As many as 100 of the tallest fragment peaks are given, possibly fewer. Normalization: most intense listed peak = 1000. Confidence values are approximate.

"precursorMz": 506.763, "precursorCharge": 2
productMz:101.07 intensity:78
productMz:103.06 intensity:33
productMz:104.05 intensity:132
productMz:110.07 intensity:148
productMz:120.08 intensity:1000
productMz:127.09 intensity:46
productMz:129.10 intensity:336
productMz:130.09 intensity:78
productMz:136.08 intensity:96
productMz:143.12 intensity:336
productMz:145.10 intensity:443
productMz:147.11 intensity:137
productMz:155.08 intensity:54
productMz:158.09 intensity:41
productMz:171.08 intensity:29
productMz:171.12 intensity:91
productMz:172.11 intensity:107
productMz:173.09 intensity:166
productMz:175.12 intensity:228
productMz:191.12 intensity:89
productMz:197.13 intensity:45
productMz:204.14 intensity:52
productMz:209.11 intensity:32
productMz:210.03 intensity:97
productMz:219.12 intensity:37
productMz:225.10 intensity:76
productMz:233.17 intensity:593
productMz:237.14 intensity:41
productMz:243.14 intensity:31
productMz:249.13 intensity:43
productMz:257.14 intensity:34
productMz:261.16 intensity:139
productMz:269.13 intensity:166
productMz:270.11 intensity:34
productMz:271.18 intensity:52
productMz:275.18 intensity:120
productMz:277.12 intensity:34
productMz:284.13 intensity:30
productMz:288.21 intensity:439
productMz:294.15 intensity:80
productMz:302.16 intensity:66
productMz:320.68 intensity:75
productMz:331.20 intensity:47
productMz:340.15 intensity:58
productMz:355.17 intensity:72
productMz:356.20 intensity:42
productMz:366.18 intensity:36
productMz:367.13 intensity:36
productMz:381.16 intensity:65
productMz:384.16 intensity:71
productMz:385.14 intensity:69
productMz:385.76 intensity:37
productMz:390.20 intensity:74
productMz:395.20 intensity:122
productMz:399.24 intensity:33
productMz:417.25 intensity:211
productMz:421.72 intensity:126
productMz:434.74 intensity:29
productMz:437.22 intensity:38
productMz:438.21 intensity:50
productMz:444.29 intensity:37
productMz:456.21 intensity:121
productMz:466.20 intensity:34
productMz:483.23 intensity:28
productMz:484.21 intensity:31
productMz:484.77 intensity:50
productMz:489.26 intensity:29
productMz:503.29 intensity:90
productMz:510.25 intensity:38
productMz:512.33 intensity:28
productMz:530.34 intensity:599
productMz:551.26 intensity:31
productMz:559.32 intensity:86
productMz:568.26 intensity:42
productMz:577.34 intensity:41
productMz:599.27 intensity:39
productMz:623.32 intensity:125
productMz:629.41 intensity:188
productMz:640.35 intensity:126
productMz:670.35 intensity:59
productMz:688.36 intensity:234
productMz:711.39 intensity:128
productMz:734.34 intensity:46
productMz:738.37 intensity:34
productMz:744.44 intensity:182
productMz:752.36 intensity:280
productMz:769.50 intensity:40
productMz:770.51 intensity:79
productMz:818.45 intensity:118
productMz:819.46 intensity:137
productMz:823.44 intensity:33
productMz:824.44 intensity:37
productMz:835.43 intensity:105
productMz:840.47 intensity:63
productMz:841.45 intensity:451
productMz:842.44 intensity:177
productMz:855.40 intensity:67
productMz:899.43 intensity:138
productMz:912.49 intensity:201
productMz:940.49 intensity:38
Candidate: LFEDITM[Oxidation]K [0.99]
PTMs: oxidation on M7
Elemental formula: C45H73N9O15S
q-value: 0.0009
Order taken from the database: D4-I5
Matched peaks:
* 104.05 = immonium M
* 120.08 = immonium F
* 129.10 = y1-H2O
* 130.09 = y1-NH3
* 147.11 = y1
* 233.17 = a2
* 261.16 = b2
* 277.12 = y2-NH3
* 294.15 = y2
* 331.20 = y3-CH4SO
* 390.20 = b3
* 395.20 = y3
* 444.29 = y4-CH4SO
* 559.32 = y5-CH4SO
* 623.32 = y5
* 688.36 = y6-CH4SO
* 752.36 = y6
* 835.43 = y7-CH4SO
* 899.43 = y7

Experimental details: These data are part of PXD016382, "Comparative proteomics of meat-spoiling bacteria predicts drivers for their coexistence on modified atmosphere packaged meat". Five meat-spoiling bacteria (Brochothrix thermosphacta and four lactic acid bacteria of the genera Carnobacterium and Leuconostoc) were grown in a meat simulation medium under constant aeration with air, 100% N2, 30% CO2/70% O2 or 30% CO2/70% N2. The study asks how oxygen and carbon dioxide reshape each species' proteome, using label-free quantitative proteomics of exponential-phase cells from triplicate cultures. Sample details: material: bacterial cells; medium: meat simulation medium; time: exponential growth phase. The digest was prepared with trypsin. MS2 spectra: HCD, acquired on Q Exactive HF-X.